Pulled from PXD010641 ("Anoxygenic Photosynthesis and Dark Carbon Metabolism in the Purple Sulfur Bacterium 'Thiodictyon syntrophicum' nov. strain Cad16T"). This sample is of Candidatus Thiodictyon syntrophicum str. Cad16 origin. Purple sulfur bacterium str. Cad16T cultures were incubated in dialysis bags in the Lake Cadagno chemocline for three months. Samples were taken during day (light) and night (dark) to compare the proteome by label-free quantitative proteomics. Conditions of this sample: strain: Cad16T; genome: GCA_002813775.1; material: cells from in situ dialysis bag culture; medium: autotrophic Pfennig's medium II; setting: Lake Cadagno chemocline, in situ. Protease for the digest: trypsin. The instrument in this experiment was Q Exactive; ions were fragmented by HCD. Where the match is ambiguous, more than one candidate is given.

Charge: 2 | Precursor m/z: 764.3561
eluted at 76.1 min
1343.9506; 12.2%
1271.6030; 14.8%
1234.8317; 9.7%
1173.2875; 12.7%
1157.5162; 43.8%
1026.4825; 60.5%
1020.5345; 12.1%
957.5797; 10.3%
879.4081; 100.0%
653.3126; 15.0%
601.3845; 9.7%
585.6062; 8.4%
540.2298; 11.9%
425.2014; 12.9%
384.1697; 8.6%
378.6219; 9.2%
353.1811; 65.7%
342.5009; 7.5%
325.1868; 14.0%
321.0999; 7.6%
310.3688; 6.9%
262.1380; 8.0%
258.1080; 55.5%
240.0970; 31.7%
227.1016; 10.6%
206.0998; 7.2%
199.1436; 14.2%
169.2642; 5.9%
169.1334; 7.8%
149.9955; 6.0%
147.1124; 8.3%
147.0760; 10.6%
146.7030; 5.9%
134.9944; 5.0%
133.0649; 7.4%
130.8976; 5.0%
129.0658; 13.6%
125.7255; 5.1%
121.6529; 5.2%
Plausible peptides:
#1 EQIMFPEIDYDK: 0.99
Mods: none; Chemical formula: C69H102N14O23S; Calculated monoisotopic mass: 1526.6963 Da; Matched intensity: 64%; Taxon: Candidatus Thiodictyon; Precursor neutral mass: 1526.698 Da; Order not shown by the fragments: E1-Q2, P6-E7
Annotated peaks: y1 (147.1124), int(PE) (227.1016), b2-H2O (240.0970), b2 (258.1080), y2 (262.1380), b3-H2O (353.1811), y3 (425.2014), y4 (540.2298), y5 (653.3126), y7 (879.4081), y8 (1026.4825), y9 (1157.5162)